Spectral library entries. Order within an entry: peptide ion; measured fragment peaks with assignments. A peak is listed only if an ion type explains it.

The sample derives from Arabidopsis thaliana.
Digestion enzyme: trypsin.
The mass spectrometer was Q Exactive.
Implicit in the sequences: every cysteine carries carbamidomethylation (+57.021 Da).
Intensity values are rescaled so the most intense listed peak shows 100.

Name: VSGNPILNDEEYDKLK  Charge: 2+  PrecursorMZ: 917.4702
358.169   9 b4
388.289   5 y3
438.202   6 b5-NH3
503.324   3 y4
540.315   3 a6
551.286   7 b6-NH3
568.312   4 b6
633.819   4 y10++
666.381   5 y5
730.379   6 y12-NH3++
738.886   37 y12++
795.423   5 b8
908.958   9 precursor-NH3++
924.471   8 y7
1039.504   14 b10
1136.523   10 y9-NH3
1153.550   68 y9
1248.607   10 y10-H2O
1266.629   91 y10
1379.711   23 y11
1458.745   9 y12-H2O
1476.765   100 y12
P(correct): 99%

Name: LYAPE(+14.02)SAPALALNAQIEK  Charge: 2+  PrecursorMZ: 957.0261
399.187   6 internal-APE(+14.02)S
517.303   2 y4
584.343   3 y11++
588.343   3 y5
611.347   2 y12-NH3++
702.385   6 y6
746.369   2 b7
774.431   2 y15-H2O++
783.435   11 y15++
815.465   7 y7
818.950   2 y16++
886.501   12 y8
999.591   6 y9
1070.622   4 y10
1149.656   4 y11-H2O
1167.679   100 y11
1238.718   16 y12
1325.751   31 y13
1378.734   8 b14-H2O
1468.809   8 y14
1565.862   26 y15
P(correct): 90%